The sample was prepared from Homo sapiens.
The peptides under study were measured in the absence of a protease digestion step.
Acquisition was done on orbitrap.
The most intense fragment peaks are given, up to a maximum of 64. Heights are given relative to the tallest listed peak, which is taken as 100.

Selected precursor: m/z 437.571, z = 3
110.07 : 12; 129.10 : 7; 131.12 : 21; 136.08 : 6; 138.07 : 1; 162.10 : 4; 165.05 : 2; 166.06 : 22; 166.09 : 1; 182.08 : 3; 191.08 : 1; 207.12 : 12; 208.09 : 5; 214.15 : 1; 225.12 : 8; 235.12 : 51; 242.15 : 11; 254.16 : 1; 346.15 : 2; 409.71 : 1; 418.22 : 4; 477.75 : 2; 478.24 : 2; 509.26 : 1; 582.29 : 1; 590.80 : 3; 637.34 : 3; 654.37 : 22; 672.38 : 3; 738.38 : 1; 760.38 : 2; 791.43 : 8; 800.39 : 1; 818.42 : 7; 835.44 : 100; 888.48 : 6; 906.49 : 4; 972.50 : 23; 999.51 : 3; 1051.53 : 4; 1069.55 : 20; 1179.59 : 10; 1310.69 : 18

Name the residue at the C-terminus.
Tyrosine, symbol Y.

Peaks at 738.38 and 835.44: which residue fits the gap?
The gap comes to 97.06. The residue that fits is proline (P), residue mass 97.05.

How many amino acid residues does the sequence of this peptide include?
Number of residues: 11.

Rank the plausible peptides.
IQPHPRTGNKY, 99%

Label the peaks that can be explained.
y7 at 835.44, int PH at 235.12, y8 at 972.50, int PRTGNK at 654.37, y9 at 1069.55, prec at 1310.69, immonium H at 110.07, int PH-CO at 207.12, b2 at 242.15, y10-H2O at 1179.59, b2-NH3 at 225.12, y7-NH3 at 818.42, immonium Y at 136.08, y7++ at 418.22, y10-NH3++ at 590.80, y1 at 182.08, y8-H2O++ at 477.75, y8-NH3++ at 478.24, a2 at 214.15, y7-NH3++ at 409.71, y6 at 738.38, int PR at 254.16, y5 at 582.29

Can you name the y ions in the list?
y1, y5, y6, y7, y8 and y9.